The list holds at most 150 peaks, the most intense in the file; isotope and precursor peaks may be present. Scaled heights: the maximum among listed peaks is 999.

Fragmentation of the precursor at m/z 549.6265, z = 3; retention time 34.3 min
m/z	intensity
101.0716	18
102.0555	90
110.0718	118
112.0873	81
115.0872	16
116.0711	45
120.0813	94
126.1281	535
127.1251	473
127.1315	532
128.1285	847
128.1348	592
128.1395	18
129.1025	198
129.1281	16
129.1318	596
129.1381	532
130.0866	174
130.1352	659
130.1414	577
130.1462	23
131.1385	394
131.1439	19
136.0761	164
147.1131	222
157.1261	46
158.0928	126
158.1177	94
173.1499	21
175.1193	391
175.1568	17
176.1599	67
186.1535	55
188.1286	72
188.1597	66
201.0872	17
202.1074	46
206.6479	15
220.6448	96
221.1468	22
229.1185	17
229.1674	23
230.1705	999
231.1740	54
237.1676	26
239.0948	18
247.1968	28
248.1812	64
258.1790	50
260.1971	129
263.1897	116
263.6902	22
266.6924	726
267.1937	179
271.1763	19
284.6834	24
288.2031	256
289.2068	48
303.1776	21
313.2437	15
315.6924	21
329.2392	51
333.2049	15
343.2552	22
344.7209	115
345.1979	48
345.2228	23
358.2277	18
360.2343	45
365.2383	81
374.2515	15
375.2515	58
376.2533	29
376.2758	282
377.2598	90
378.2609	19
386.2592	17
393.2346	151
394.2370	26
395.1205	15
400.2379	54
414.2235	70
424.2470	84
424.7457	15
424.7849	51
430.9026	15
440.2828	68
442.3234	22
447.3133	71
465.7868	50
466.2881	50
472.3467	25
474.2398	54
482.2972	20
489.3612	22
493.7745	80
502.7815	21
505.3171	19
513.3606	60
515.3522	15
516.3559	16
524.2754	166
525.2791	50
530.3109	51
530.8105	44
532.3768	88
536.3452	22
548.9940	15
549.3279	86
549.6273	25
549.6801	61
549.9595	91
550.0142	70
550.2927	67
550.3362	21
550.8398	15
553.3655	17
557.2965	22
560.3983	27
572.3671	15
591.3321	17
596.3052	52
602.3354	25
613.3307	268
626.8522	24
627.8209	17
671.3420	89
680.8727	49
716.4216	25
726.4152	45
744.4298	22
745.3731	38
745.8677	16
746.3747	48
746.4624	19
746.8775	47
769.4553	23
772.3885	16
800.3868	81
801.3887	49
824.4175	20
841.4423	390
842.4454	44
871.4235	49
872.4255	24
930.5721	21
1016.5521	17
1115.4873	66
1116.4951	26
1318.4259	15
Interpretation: [TMT6plex]-YMFEAEDK[TMT6plex]R
Confidence: high
Formula: C68[13C]8H117N15[15N]2O21S
Calculated mass: 1645.8540 Da
Explained intensity: 64%
Bonds covered: 7 of 8
Protein match: Titin (Ttn, A2ASS6)
Organism: Mus musculus
Measured neutral mass: 1645.858 Da
Order not fixed by the main ion series: E6-D7
Peak identities:
* 102.0555 = immonium E
* 112.0873 = immonium R-NH3
* 120.0813 = immonium F
* 126.1281 = reporter
* 127.1251 = reporter
* 127.1315 = reporter
* 128.1285 = reporter
* 128.1348 = reporter
* 128.1395 = reporter
* 129.1281 = reporter
* 129.1318 = reporter
* 129.1381 = reporter
* 130.1352 = reporter
* 130.1414 = reporter
* 130.1462 = reporter
* 131.1385 = reporter
* 131.1439 = reporter
* 136.0761 = immonium Y
* 158.0928 = y1-NH3
* 175.1193 = y1
* 230.1705 = tag ion
* 231.1740 = tag ion M+1
* 258.1790 = y2-NH3^2
* 266.6924 = y2^2
* 267.1937 = y2^2 M+1
* 315.6924 = y3-NH3^2
* 365.2383 = a1
* 393.2346 = b1
* 394.2370 = b1 M+1
* 424.2470 = y5^2
* 424.7457 = y5^2 M+1
* 515.3522 = y2-NH3
* 524.2754 = b2
* 525.2791 = b2 M+1
* 532.3768 = y2
* 549.6273 = prec^3
* 602.3354 = int(EDK[TMT6plex])
* 627.8209 = y8^2
* 671.3420 = b3
* 772.3885 = a4
* 800.3868 = b4
* 801.3887 = b4 M+1
* 871.4235 = b5
* 872.4255 = b5 M+1
* 1115.4873 = b7
* 1116.4951 = b7 M+1

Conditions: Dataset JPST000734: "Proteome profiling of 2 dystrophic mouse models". Source species: Mus musculus. Sample conditions: strain: C57BL/6 background; material: tibialis anterior muscle; health: mixed: healthy and Duchenne muscular dystrophy models; time: 16 weeks of age; multiplexed genotypes: wild type, mdx, mdx52 (3 mice each); fraction: IEF fraction 72. Proteolysis was carried out with trypsin. Precursors were fragmented using HCD; instrument: Q Exactive.